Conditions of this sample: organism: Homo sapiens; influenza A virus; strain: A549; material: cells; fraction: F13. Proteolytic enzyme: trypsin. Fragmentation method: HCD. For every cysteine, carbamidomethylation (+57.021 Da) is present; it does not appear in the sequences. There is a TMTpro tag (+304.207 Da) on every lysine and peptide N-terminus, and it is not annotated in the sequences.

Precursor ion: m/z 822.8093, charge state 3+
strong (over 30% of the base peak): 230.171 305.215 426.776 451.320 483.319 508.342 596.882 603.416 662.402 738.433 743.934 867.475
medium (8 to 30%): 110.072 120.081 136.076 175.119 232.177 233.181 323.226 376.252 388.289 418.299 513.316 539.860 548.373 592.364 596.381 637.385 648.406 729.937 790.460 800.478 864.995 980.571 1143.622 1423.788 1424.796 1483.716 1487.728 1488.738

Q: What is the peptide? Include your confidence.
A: KDLLNMYIETEGK [firm, 99%]

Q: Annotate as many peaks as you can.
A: y1 = 451.320 | y2 = 508.342 | y3 = 637.385 | y4 = 738.433 | y5 = 867.475 | y7 = 1143.622 | b2(2+) = 426.776 | b3(2+) = 483.319 | b4(2+) = 539.860 | b5(2+) = 596.882 | b6(2+) = 662.402 | b7(2+) = 743.934 | b8(2+) = 800.478 | b9(2+) = 864.995 | imm(Y) = 136.076 | intact tag = 305.215

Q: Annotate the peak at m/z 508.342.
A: m/z 508.342 is due to y2, that is, the last 2 residues (GK), charge 1+.

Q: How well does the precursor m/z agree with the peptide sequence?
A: The computed m/z is 822.8080; the error is therefore +1.6 ppm.